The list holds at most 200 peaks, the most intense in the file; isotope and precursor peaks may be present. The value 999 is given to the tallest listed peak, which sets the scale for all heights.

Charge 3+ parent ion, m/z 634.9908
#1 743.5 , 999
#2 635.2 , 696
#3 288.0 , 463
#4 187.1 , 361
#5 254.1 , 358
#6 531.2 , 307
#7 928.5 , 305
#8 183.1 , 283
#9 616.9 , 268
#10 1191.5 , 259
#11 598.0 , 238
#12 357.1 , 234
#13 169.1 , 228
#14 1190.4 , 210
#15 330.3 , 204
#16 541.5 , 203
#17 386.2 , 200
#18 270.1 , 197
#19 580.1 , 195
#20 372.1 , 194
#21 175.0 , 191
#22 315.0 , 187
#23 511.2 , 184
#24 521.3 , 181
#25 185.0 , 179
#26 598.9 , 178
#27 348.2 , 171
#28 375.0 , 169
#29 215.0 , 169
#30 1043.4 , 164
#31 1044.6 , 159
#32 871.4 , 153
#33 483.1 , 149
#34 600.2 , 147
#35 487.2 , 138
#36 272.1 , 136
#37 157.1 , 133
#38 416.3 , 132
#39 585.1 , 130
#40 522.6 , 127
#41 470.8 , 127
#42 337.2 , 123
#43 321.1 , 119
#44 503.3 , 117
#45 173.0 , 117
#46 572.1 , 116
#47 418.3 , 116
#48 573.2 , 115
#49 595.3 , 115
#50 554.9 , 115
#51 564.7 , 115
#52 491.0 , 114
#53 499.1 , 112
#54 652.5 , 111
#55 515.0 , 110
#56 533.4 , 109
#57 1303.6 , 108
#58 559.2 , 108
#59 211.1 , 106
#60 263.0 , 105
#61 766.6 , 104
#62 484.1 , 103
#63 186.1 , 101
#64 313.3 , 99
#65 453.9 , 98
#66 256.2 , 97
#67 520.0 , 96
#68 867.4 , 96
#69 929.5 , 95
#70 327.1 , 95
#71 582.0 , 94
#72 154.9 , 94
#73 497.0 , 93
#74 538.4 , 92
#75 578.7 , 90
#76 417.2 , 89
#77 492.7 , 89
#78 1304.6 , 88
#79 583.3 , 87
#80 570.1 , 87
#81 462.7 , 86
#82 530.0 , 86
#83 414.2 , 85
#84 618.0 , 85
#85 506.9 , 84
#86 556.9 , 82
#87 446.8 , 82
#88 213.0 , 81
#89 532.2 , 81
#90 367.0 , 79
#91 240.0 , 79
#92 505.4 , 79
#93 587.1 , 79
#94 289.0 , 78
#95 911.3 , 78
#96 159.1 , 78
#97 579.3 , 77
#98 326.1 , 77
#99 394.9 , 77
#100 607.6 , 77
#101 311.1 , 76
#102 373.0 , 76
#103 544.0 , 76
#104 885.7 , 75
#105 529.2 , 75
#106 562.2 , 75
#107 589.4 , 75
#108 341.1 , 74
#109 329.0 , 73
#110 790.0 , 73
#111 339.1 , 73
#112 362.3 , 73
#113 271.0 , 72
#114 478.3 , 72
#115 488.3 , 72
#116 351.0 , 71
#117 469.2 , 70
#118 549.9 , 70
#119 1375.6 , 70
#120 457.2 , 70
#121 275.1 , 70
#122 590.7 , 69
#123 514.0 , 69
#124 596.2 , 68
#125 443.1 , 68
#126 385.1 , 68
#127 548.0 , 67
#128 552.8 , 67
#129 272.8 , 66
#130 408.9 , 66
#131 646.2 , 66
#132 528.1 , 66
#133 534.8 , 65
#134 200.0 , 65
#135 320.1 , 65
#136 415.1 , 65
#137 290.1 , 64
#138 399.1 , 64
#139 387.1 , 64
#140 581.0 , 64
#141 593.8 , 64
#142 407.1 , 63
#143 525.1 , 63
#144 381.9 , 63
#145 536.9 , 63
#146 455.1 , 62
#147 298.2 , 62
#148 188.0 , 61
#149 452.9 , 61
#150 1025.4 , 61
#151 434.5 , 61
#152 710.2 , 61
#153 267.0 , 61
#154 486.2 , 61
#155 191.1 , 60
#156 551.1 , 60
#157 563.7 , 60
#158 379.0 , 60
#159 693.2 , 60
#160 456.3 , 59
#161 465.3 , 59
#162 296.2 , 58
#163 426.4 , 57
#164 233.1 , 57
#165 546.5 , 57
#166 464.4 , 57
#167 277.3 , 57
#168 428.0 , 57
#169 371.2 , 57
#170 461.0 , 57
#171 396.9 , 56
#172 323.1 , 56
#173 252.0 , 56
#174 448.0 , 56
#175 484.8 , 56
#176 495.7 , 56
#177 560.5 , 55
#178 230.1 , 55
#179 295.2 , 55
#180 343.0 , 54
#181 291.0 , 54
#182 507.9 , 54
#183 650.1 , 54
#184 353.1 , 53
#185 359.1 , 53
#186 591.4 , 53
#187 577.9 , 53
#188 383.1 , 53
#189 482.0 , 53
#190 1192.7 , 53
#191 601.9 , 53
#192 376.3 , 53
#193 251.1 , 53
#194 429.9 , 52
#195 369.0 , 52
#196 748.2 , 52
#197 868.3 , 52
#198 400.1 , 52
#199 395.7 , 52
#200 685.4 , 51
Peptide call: ITGEQALFDGQPDLKDR
Reliability: almost certain, 99%
Mods: none
Monoisotopic mass: 1901.9483 Da
Precursor mass error: +1.2 ppm
Intensity explained: 22%
Bonds covered: 11 of 16
Cleavage: one end was not made by the enzyme
Residues the ladder does not order: I1-T2, G3-Q5, Q11-P12, K15-D16
Assigned peaks: 743.5: b14^2 or y6, 187.1: a2, 254.1: b3-18, 531.2: y4, 928.5: y8, 1190.4: y10, 175.0: y1, 511.2: b5-18, 215.0: b2, 1043.4: y9, 871.4: y7, 600.2: b6, 272.1: b3 or y2-18, 157.1: y1-18, 418.3: y3, 652.5: y11^2, 1303.6: y11, 929.5: y8 13C, 1304.6: y11 13C, 583.3: b6-17, 532.2: y4 13C, 529.2: b5, 646.2: y5

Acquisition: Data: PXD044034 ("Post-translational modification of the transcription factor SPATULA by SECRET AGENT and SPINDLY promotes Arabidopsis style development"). This sample is of Arabidopsis thaliana origin. Experimental condition: material: inflorescence. Proteins were subjected to digestion with trypsin. Instrument: Orbitrap Fusion (fragmentation by HCD). MS2 resolution: low (0.5 m/z tolerance).